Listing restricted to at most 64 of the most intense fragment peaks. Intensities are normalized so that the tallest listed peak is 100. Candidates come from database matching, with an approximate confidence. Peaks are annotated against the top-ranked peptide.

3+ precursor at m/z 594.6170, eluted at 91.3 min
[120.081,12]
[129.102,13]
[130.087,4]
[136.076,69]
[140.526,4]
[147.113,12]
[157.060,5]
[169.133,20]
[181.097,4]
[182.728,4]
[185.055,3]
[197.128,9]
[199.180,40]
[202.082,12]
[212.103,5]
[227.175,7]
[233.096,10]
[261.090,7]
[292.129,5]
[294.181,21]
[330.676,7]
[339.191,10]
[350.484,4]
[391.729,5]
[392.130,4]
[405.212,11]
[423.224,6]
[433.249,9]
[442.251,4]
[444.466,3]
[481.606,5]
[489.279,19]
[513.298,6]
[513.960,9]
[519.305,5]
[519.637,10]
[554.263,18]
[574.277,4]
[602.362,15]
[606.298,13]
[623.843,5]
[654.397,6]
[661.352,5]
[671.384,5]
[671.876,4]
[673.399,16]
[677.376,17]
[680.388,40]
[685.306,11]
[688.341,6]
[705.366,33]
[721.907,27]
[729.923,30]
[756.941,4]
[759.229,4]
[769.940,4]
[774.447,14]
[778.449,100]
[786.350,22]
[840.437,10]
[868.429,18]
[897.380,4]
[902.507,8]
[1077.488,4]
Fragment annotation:
120.08: immonium F
129.10: y1-18
130.09: y1-17
136.08: immonium Y
147.11: y1
185.06: b2-17
202.08: b2
294.18: y2
392.13: int MME
405.21: y3-18
423.22: y3
554.26: y4
606.30: b5
677.38: a6
685.31: y5
688.34: b6-17
705.37: b6
786.35: y6
840.44: a7
868.43: b7
897.38: y7-17
Sequence: SNFRTVYQTMMEFK 99%
PTMs: none
Formula: C79H120N20O23S2
Calculated mass: 1780.8277 Da
Error: +0.8 ppm
Matched intensity: 39%
Bond coverage: 10 of 13
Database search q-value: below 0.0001
Protein: Uncharacterized protein LOC113497858 (LOC113497858, A0A7E5VZ84)
Position in protein: 387-400
Taxon: Trichoplusia ni

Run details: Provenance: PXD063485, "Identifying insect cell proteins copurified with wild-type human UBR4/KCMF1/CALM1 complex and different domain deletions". Sample species: Trichoplusia ni. The enzyme used for digestion was trypsin. The fragmentation method was HCD, and the measurements were made on Orbitrap Exploris 480.